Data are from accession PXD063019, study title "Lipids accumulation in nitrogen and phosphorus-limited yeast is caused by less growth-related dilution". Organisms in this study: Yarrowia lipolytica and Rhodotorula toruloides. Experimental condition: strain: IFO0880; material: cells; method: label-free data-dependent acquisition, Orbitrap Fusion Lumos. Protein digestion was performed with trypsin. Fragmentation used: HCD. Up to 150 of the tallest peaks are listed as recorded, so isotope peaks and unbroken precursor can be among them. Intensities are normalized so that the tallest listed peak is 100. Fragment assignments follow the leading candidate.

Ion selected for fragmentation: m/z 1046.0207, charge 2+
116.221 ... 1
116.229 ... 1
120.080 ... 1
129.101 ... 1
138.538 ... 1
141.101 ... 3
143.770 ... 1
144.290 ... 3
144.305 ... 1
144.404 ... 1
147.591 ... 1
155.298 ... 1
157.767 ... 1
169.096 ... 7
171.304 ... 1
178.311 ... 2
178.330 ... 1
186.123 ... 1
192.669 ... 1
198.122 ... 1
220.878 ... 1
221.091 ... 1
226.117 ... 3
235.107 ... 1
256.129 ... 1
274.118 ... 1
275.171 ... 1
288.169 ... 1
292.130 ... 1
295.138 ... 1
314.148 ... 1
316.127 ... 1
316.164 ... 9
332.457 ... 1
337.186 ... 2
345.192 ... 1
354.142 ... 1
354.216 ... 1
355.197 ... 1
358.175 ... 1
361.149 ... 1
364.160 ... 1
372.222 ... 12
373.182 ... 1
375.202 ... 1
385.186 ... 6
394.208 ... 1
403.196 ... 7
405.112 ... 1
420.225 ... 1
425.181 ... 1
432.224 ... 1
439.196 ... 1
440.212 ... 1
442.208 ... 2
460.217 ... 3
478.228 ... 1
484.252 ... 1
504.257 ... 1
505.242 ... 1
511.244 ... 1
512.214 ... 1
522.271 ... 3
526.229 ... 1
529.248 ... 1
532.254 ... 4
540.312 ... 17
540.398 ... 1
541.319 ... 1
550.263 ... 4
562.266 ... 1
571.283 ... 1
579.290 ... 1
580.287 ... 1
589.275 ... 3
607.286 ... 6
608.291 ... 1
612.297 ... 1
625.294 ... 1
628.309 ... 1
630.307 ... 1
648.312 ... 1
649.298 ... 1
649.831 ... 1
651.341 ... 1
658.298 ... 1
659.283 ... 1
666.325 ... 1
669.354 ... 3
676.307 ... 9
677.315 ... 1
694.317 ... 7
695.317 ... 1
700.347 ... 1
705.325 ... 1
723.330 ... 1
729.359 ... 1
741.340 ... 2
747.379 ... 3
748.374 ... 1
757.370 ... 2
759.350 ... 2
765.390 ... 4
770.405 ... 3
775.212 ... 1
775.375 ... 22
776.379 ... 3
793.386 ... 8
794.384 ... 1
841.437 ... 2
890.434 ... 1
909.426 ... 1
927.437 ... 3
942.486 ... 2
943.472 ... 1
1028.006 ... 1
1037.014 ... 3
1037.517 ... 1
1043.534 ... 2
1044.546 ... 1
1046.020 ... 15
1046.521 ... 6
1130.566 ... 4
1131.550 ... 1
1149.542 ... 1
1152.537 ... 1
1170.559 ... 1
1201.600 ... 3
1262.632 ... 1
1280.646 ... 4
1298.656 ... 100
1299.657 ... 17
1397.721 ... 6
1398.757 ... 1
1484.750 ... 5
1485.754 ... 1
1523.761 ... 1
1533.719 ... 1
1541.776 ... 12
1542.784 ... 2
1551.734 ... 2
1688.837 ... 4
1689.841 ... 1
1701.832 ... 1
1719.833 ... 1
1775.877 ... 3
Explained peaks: y2 +QK = 275.171 | y3 +P = 372.222 | y5 +PA = 540.312 | y6 +E = 669.354 | y7 +T = 770.405 | y8 +A = 841.437 | y9 +T = 942.486 | y10 +T = 1043.534 | y10(2+) = 522.271 | y11 +S = 1130.566 | y12 +A = 1201.600 | y13 +P = 1298.656 | y13(2+) = 649.831 | y14 +V = 1397.721 | y15 +S = 1484.750 | y16 +G = 1541.776 | y17 +F = 1688.837 | y18 +S = 1775.877 | b2 +PA = 169.096 | b3 +F = 316.164 | b4 +S = 403.196 | b5 +F = 550.263 | b6 +G = 607.286 | b7 +S = 694.317 | b8 +V = 793.386 | b9 +P = 890.434 | b16 = 1551.734 | y1-H2O = 129.101 | y3-NH3 = 355.197 | y6-H2O = 651.341 | y13-H2O = 1280.646 | y16-H2O = 1523.761 | b4-H2O = 385.186 | b5-H2O = 532.254 | b6-H2O = 589.275 | b7-H2O = 676.307 | b8-H2O = 775.375 | b10-H2O = 943.472 | b12-H2O = 1131.550 | b16-H2O = 1533.719 | a2 = 141.101 | a3 = 288.169 | a4 = 375.202 | a6 = 579.290 | a7 = 666.325 | a8 = 765.390 | parent-H2O(2+) = 1037.014 | parent(2+) = 1046.020 | internal-PQ-CO = 198.122 | internal-PQ = 226.117 | internal-FS = 235.107 | internal-PAS = 256.129 | internal-SFG-H2O = 274.118 | internal-SFG = 292.130 | internal-PAPQ = 394.208 | internal-FSFG = 439.196 | imm(F) = 120.080 | y5 M+1 = 541.319 | b6 M+1 = 608.291 | b7-H2O M+1 = 677.315 | b7 M+1 = 695.317 | b8-H2O M+1 = 776.379 | b8 M+1 = 794.384 | parent-H2O(2+) M+1 = 1037.517 | y10 M+1 = 1044.546 | parent(2+) M+1 = 1046.521 | y13 M+1 = 1299.657 | y15 M+1 = 1485.754 | y16 M+1 = 1542.784 | y17 M+1 = 1689.841
Leading candidate: PAFSFGSVPASTTATEPAPQK
Match confidence: 99%
PTMs: none | Formula: C94H143N23O31 | Calculated mass: 2090.0320 Da | Share of listed intensity explained: 83% | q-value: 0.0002